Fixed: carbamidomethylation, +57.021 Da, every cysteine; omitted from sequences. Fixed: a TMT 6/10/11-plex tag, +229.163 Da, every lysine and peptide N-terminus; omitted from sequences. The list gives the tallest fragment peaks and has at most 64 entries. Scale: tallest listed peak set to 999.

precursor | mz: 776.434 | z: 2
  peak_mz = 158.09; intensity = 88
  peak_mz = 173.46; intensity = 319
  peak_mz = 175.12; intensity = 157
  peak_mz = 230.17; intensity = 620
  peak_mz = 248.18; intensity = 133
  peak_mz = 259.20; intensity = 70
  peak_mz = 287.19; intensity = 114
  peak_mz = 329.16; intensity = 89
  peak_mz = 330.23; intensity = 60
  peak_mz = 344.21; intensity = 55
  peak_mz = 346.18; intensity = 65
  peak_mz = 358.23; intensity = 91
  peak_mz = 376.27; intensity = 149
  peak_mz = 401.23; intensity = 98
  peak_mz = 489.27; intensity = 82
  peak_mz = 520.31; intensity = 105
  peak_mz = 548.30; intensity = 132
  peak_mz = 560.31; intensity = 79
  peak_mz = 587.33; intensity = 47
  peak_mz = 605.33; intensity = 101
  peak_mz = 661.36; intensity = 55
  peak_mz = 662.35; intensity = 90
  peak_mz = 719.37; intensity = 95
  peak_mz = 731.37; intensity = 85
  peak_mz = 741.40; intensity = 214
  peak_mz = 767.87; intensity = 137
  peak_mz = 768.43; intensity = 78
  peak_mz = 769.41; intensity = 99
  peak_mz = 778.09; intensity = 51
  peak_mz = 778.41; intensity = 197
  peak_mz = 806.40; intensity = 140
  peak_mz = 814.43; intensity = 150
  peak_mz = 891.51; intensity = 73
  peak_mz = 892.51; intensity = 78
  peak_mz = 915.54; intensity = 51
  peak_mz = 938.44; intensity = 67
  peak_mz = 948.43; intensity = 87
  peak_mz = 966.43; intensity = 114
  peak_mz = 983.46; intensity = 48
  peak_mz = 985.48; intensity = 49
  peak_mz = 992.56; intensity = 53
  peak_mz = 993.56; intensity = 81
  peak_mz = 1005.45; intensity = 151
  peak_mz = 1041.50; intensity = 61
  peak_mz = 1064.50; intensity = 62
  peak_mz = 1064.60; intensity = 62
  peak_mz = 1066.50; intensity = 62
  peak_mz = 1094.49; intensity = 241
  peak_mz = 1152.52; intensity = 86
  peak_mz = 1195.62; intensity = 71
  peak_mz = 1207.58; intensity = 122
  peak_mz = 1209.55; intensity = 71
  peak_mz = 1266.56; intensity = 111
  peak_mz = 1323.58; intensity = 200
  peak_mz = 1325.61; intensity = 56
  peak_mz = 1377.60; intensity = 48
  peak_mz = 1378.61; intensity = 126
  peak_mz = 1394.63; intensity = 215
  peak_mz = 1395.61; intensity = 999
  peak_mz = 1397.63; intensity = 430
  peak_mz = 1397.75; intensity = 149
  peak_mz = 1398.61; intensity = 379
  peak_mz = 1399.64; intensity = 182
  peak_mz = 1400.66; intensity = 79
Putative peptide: GAMATGSGSNLK
Probability: 90%
Molecular formula: C59[13C]8H116N16[15N]2O21S; Calculated monoisotopic mass: 1550.8492 Da; Share of listed intensity explained: 17%; Bonds covered: 6 of 11; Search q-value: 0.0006; Species: Homo sapiens
Identified fragments: intact tag (230.17), a1 (259.20), b1 (287.19), a2 (330.23), b2 (358.23), y1 (376.27), b3 (489.27), b4 (560.31), b5 (661.36), y7 (891.51), y7 isotope (892.51), y8 (992.56)

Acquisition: The sample comes from Homo sapiens. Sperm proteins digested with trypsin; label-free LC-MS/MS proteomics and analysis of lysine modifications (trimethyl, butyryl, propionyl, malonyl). Conditions of this sample: material: sperm from semen; clinical group: normal. Digestion protease: trypsin. Spectra were acquired by HCD fragmentation; the instrument was Orbitrap Fusion.